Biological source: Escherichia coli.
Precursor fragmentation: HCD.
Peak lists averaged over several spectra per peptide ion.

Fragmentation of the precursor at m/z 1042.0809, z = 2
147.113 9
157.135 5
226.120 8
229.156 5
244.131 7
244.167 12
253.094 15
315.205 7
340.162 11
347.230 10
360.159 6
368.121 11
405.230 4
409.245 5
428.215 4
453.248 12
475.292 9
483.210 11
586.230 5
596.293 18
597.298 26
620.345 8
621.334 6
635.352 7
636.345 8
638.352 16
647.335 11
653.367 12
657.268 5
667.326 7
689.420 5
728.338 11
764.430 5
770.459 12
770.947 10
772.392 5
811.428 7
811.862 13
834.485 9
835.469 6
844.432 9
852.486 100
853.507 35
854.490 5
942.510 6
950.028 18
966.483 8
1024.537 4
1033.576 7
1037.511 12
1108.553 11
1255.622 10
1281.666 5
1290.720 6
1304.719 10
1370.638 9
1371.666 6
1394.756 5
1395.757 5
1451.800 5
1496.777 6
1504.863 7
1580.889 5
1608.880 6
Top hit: ALPFDLREPNQLTIQSIK
How sure: 90%
Monoisotopic mass: 2082.1473 Da | Share of listed intensity explained: 18% | Cleavages seen: 8 of 17 | Residues whose order the peaks leave open: A1-L2, P3-D5, L6-E8, P9-Q11, T13-I14, S16-I17
Assigned peaks: 147.11 y1, 157.14 a2, 347.23 y3, 475.29 y4, 689.42 y6, 770.46 y13²⁺, 770.95 y13²⁺ 13C, 942.51 b8, 950.03 y16²⁺, 1033.58 prec-NH3²⁺, 1281.67 b11, 1394.76 b12, 1395.76 b12 13C, 1580.89 a14, 1608.88 b14